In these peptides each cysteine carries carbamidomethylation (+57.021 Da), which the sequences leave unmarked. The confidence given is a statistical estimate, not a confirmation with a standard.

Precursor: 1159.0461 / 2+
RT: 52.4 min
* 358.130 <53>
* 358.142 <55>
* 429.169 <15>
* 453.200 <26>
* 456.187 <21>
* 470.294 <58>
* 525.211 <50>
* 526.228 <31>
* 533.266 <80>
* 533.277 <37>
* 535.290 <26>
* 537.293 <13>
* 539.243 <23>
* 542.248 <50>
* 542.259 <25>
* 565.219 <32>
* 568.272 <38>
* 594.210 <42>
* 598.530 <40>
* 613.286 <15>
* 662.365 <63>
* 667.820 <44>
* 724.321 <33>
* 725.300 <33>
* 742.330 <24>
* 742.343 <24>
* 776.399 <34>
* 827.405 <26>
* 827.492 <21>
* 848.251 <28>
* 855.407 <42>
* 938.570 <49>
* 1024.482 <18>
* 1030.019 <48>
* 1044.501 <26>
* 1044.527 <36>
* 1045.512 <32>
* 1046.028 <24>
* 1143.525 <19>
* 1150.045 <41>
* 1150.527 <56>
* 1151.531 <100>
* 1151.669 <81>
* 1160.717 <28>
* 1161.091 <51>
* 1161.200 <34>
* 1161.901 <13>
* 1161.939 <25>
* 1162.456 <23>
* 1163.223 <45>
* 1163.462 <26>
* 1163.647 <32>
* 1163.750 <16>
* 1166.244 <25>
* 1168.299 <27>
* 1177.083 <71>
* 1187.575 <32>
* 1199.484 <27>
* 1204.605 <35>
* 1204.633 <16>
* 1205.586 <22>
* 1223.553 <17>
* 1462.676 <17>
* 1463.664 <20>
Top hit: NDGAALAELEEQAASADKPNFR [0.90]
Modifications: none; Formula: C97H153N29O37; Error: -8.9 ppm; Matched intensity: 24%; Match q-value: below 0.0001; Cleavage: one end was not made by the enzyme; Order not fixed by the main ion series: N1-D2, G3-A4, Q12-A16, D17-K18, P19-R22
Identified fragments: 533.277 = y4, 776.399 = y6, 1204.605 = y11, 1462.676 = y13, 1044.527 = y20 2+, 358.142 = b4, 429.169 = b5, 542.259 = b6, 613.286 = b7, 742.343 = b8, 855.407 = b9, 1187.575 = y11-NH3, 724.321 = b8-H2O, 725.300 = b8-NH3, 1223.553 = b12-H2O, 1150.045 = precursor-H2O 2+, 1150.527 = precursor-NH3 2+

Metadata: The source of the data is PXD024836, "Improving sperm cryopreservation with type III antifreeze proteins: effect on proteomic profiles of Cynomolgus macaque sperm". Recorded for this sample: organism: Macaca fascicularis; material: sperm. Protease for the digest: trypsin. Spectra were acquired on timsTOF Pro.